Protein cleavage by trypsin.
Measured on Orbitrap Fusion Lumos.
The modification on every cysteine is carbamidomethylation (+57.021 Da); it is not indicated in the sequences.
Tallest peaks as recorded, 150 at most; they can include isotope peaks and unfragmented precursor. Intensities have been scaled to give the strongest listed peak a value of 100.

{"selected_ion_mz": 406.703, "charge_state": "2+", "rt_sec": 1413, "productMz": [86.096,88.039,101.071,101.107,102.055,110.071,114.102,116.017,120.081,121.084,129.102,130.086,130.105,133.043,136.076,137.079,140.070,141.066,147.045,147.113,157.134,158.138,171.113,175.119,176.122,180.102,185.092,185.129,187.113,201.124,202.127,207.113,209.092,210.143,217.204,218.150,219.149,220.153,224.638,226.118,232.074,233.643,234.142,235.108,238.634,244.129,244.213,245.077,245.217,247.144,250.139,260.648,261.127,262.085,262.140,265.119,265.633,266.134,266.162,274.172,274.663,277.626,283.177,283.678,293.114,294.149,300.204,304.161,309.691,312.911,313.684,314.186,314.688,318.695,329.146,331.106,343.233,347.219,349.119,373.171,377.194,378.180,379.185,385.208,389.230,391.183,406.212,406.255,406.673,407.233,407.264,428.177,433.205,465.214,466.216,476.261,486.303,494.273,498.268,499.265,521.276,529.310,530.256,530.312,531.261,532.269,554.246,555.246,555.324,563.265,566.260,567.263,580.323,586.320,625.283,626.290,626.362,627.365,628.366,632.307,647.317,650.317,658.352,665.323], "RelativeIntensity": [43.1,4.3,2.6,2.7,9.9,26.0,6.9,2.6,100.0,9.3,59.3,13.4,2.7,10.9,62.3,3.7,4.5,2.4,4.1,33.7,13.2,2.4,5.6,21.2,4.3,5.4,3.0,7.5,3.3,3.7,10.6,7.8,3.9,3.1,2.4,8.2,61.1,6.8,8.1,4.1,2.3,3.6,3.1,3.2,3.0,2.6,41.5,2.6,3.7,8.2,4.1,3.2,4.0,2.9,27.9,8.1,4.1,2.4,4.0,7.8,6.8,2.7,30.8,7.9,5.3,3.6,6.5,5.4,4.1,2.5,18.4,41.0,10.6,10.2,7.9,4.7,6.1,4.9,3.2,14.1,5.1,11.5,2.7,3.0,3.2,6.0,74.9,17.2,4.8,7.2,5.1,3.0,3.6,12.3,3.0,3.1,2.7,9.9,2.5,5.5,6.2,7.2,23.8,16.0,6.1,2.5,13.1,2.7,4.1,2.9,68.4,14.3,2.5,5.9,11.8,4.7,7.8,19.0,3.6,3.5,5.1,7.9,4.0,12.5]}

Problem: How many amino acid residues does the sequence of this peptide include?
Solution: It contains 7 residues.

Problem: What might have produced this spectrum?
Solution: FVTSCAK - confident

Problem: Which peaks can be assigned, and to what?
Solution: 120.081 imm. F | 566.260 y5 | 219.149 a2 | 129.102 y1-H2O | 147.113 y1 | 567.263 y5 isotope | 130.086 y1-NH3 | 665.323 y6 | 465.214 y4 | 378.180 y3 | 133.043 imm. C(cam) | 121.084 imm. F isotope | 247.144 b2 | 218.150 y2 | 220.153 a2 isotope | 647.317 y6-H2O | 331.106 int TSC-H2O | 201.124 y2-NH3 | 349.119 int TSC | 466.216 y4 isotope | 379.185 y3 isotope | 101.107 imm. K | 130.105 y1-H2O isotope
Likely also present: HKVEVAYEDK (3+), giving 262.140 y2 | 266.162 b2 | 391.183 y3 | 494.273 b4 | 554.246 y4 | 625.283 y5